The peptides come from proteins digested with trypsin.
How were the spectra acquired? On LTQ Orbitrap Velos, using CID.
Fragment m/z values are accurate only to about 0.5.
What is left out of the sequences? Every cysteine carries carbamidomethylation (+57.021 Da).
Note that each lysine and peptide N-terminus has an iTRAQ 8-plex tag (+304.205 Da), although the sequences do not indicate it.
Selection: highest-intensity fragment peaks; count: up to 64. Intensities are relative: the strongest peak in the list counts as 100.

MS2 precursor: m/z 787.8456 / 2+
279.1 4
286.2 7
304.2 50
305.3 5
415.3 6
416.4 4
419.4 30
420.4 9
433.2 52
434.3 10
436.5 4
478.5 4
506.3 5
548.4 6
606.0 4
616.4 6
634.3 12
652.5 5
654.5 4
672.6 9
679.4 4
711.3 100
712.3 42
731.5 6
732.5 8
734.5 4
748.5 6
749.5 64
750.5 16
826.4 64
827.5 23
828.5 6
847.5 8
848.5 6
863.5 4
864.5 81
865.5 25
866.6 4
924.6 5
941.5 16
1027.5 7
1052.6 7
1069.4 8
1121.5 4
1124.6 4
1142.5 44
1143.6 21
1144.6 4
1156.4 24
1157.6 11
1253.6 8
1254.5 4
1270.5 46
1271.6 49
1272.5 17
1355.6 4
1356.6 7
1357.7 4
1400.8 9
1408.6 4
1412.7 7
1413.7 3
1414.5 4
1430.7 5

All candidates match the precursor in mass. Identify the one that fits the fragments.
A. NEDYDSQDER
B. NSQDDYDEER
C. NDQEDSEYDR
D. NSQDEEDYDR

Result: B, NSQDDYDEER. The b and y ions that match come to 11 for A, 17 for B, 3 for C and 9 for D.

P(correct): 99%
Peak labels: 304.2 = y2 +ER | 433.2 = y3 +E | 548.4 = y4 +D | 711.3 = y5 +Y | 826.4 = y6 +D | 941.5 = y7 +D | 1069.4 = y8 +Q | 1156.4 = y9 +S | 419.4 = b1 +N | 506.3 = b2 +S | 634.3 = b3 +Q | 749.5 = b4 +D | 864.5 = b5 +D | 1027.5 = b6 +Y | 1142.5 = b7 +D | 1271.6 = b8 +E | 1400.8 = b9 +E | 286.2 = y2-H2O | 415.3 = y3-H2O | 1052.6 = y8-NH3 | 616.4 = b3-H2O | 731.5 = b4-H2O | 732.5 = b4-NH3 | 847.5 = b5-NH3 | 1124.6 = b7-H2O | 1253.6 = b8-H2O | 478.5 = a2 | 420.4 = b1 iso1 | 434.3 = y3 iso1 | 712.3 = y5 iso1 | 750.5 = b4 iso1 | 827.5 = y6 iso1 | 865.5 = b5 iso1 | 1143.6 = b7 iso1 | 1157.6 = y9 iso1 | 1272.5 = b8 iso1